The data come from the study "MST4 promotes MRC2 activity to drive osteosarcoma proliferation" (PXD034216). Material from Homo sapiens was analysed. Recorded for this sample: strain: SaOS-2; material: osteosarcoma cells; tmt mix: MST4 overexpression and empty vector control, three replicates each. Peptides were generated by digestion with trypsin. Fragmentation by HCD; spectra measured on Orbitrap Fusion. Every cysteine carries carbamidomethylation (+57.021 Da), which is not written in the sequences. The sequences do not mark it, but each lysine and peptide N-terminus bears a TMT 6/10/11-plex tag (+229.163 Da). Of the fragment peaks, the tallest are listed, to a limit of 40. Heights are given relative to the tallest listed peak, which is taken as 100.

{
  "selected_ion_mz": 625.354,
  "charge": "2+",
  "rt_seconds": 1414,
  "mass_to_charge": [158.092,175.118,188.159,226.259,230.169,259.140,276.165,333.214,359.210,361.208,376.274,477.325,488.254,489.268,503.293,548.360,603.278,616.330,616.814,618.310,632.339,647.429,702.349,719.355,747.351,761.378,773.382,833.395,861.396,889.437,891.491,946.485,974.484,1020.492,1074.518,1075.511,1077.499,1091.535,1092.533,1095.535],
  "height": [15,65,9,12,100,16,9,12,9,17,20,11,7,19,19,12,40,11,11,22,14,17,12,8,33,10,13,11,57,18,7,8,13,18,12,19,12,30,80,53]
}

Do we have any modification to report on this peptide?
No, none.

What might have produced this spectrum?
EEDVATK, firm

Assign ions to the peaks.
  230.169 whole tag
  359.210 b1
  376.274 y1
  477.325 y2
  488.254 b2
  548.360 y3
  603.278 b3
  647.429 y4
  702.349 b4
  773.382 b5
  891.491 y6

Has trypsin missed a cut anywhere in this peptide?
Zero missed sites.

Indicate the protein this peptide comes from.
Zinc finger homeobox protein 4 (ZFHX4, Q86UP3), residues 1150 to 1156.

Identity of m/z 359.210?
The peak at m/z 359.210 is b1: the first residue (E), charge 1+.

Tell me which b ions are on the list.
b1, b2, b3, b4 and b5.